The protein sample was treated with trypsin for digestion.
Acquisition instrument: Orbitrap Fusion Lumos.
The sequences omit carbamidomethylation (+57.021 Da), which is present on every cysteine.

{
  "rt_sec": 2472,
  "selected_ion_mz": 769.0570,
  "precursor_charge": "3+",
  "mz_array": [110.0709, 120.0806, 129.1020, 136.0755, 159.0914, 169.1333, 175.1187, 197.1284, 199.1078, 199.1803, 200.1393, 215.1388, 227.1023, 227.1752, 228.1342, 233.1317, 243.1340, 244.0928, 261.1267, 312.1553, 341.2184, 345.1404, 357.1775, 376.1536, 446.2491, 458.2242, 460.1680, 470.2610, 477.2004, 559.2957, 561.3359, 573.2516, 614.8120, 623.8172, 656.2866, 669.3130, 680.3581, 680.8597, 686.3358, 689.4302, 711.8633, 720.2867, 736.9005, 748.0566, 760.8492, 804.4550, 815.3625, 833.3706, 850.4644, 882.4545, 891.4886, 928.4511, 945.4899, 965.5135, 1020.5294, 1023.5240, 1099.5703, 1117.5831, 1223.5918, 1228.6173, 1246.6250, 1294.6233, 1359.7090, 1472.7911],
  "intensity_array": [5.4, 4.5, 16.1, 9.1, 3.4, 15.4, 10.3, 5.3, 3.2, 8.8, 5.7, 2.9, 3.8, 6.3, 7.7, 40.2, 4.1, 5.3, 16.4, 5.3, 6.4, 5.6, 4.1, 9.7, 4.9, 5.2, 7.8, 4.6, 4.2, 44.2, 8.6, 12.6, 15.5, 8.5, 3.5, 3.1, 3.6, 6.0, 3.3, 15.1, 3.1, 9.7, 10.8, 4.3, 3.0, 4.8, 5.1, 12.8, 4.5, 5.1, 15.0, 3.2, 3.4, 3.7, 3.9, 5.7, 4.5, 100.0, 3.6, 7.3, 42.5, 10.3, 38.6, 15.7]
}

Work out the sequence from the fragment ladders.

The precursor m/z of 769.0570 at charge 3+ translates to a neutral mass of 2304.149 Da.

y ions: C-terminus first, starting mass water plus a proton (19.018):
y1 175.1187: +156.1009 = R
y? 561.3359: +386.2172 = an unread stretch
y? 689.4302: +128.0943 = K
y? 804.4550: +115.0248 = D
y? 891.4886: +87.0336 = S
y? 1020.5294: +129.0408 = E
y? 1117.5831: +97.0537 = P
y? 1246.6250: +129.0419 = E
y? 1359.7090: +113.0840 = L/I
y? 1472.7911: +113.0821 = L/I
From the last y ion to the intact peptide (MH+): 832.37 = an unread stretch

We read the b series from the N-terminus, starting from a proton (1.007):
b2 261.1267: +260.1194 = a gap consistent with L/I + M(+15.99), or P + Y
b3 376.1536: +115.0269 = D
b4 477.2004: +101.0468 = T
b6 720.2867: +243.0863 = a gap consistent with D + Q, or E + N, or G + W
b7 833.3706: +113.0839 = L/I

Together the steps give [260.1194 Da]DT[243.0863 Da]LLLEPESDK[386.2172 Da]R, with each open stretch written as its mass. L stands for leucine or isoleucine, which have the same mass.

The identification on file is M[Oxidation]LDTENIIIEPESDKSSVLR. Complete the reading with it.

260.1194 Da is M[Oxidation]L, whose residues add up to 260.119.
243.0863 Da is EN, whose residues add up to 243.086.
386.2172 Da is SSVL, whose residues add up to 386.217.
Total: 2304.152 Da calculated, 2304.149 Da from the precursor.

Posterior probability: 99%
Annotation:
175.1187,y1
197.1284,b2-CH4SO
199.1078,int EP-CO
199.1803,int II-CO
200.1393,int NI-CO
215.1388,int IE-CO
227.1023,int EP
227.1752,int II
228.1342,int NI
233.1317,a2
243.1340,int IE
244.0928,int EN
261.1267,b2
312.1553,b3-CH4SO
341.2184,int NII
345.1404,int TEN
357.1775,int ENI
376.1536,b3
446.2491,y8++
458.2242,int TENI
460.1680,int DTEN
470.2610,int ENII
477.2004,b4
559.2957,y10++
561.3359,y5
614.8120,y11-H2O++
623.8172,y11++
656.2866,b6-CH4SO
680.3581,y12++
689.4302,y6
720.2867,b6
736.9005,y13++
804.4550,y7
815.3625,b7-H2O
833.3706,b7
850.4644,y15++
882.4545,b8-CH4SO
891.4886,y8
928.4511,b8-H2O
965.5135,y17++
1020.5294,y9
1099.5703,y10-H2O
1117.5831,y10
1228.6173,y11-H2O
1246.6250,y11
1359.7090,y12
1472.7911,y13